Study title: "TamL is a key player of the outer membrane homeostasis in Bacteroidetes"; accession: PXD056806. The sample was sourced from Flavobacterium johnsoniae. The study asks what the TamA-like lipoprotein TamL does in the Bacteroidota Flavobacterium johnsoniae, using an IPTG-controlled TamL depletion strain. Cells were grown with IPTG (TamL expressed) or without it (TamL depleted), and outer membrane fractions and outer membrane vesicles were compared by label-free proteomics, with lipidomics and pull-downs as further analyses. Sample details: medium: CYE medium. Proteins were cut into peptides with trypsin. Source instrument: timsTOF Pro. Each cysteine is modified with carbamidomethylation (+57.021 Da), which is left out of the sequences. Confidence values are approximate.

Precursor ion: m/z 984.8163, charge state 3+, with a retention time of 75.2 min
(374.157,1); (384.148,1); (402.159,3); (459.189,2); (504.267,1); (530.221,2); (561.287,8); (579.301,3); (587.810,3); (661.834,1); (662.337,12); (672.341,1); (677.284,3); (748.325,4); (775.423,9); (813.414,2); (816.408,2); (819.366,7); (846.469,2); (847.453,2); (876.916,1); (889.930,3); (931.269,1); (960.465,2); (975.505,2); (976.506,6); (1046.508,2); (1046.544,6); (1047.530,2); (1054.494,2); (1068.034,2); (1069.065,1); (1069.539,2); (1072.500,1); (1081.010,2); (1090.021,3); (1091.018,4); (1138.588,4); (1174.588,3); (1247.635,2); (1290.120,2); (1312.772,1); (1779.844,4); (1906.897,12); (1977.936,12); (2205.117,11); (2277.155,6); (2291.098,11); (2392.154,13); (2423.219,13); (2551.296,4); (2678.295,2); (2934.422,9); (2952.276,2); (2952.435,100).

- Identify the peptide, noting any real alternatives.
    SGADAGAFAAPKPEVDFFQAEAITGEVEK (99%)

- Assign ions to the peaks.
  - precursor, 2952.435
- b24, 2392.154
- y22, 2423.219
- b20, 1977.936
- b19, 1906.897
- y6, 662.337
- b23, 2291.098
- y20, 2205.117
- y7, 775.423
- y5, 561.287
- b10, 819.366
- y10, 1046.544
- b9, 748.325
- y21++, 1138.588
- y24, 2551.296
- b5, 402.159
- y11++, 587.810
- b8, 677.284
- b18++, 889.930
- y11, 1174.588
- y8, 846.469
- b22-NH3++, 1081.010
- y9, 975.505
- b7, 530.221
- b6, 459.189
- y23++, 1247.635
- y4, 504.267
- b5-H2O, 384.148